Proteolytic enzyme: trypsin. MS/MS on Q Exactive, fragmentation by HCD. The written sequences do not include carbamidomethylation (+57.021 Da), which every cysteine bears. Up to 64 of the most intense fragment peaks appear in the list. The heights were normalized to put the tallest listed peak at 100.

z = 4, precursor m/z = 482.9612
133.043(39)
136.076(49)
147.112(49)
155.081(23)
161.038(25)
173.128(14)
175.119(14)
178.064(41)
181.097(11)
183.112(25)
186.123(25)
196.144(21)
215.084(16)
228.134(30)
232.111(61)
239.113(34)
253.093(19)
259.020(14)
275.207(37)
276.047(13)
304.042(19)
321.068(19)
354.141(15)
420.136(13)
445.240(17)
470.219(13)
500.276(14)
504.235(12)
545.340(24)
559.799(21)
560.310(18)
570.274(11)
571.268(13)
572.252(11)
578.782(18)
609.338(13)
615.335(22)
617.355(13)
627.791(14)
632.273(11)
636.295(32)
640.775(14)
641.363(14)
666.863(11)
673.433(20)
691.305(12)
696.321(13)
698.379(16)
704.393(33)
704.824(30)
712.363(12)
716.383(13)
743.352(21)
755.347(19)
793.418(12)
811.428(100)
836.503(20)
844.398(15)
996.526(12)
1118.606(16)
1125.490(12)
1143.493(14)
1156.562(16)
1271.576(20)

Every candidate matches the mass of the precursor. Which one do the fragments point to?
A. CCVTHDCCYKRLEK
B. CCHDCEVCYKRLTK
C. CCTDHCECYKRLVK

A - CCVTHDCCYKRLEK.

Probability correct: 99%
Labelled peaks: {"a1": 133.04, "Y immonium": 136.08, "y1": 147.11, "b2": 321.07, "int. THD": 354.14, "b3": 420.14, "y10^3": 470.22, "y4": 545.34, "y8-17^2": 570.27, "y8^2": 578.78, "y9^2": 636.30, "y5": 673.43, "y10^2": 704.82, "y11^2": 755.35, "y6": 836.50, "y7": 996.53, "y8": 1156.56, "y9": 1271.58}